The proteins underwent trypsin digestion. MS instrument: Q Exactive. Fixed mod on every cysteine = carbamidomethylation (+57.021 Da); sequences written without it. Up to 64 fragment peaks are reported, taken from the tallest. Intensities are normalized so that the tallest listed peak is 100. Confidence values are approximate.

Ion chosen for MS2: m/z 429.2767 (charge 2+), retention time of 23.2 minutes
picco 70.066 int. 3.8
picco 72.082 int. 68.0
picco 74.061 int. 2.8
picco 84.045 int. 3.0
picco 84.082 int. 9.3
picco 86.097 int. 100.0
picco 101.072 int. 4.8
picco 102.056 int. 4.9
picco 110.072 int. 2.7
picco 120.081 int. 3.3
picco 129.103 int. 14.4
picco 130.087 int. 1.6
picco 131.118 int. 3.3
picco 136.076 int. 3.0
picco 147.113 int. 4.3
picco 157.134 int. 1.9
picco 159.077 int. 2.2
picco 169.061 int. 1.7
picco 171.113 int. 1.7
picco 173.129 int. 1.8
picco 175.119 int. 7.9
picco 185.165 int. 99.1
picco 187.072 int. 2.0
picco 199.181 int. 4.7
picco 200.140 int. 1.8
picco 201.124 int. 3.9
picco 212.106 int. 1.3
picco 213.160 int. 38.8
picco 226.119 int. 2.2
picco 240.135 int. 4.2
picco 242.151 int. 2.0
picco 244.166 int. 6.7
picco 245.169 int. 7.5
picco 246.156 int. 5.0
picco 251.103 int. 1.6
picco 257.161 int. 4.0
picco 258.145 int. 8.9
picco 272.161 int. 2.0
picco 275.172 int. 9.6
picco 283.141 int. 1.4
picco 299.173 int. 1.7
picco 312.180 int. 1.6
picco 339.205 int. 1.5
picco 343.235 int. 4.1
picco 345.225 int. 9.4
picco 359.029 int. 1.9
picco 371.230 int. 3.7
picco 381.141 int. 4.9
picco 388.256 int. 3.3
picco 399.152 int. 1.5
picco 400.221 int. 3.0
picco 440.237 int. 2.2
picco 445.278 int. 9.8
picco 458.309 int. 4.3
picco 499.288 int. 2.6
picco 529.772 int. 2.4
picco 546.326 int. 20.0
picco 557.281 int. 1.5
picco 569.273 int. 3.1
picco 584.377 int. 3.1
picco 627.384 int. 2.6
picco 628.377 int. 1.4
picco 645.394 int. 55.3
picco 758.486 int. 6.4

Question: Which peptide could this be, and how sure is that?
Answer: VIVTGLQK
Conf.: 0.99
Other candidates: none close

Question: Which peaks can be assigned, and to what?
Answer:
* 147.113 = y1+
* 275.172 = y2+
* 388.256 = y3+
* 445.278 = y4+
* 546.326 = y5+
* 645.394 = y6+
* 758.486 = y7+
* 213.160 = b2+
* 129.103 = y1-H2O+
* 130.087 = y1-NH3+
* 257.161 = y2-H2O+
* 258.145 = y2-NH3+
* 371.230 = y3-NH3+
* 627.384 = y6-H2O+
* 185.165 = a2+
* 159.077 = internal-TG
* 171.113 = internal-GL
* 173.129 = internal-VT-CO
* 201.124 = internal-VT
* 242.151 = internal-LQ
* 272.161 = internal-TGL
* 299.173 = internal-GLQ
* 400.221 = internal-TGLQ
* 72.082 = imm(V)
* 74.061 = imm(T)
* 84.045 = imm(Q-NH3)
* 84.082 = imm(K-NH3)
* 86.097 = imm(L/I)
* 101.072 = imm(Q)
* 628.377 = y6-H2O+ iso1

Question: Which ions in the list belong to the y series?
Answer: y1, y2, y3, y4, y5, y6 and y7.

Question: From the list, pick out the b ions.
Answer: b2.

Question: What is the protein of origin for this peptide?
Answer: Efflux RND transporter periplasmic adaptor subunit (GPY51_11165, A0A6L9JMP3), residues 361 to 368.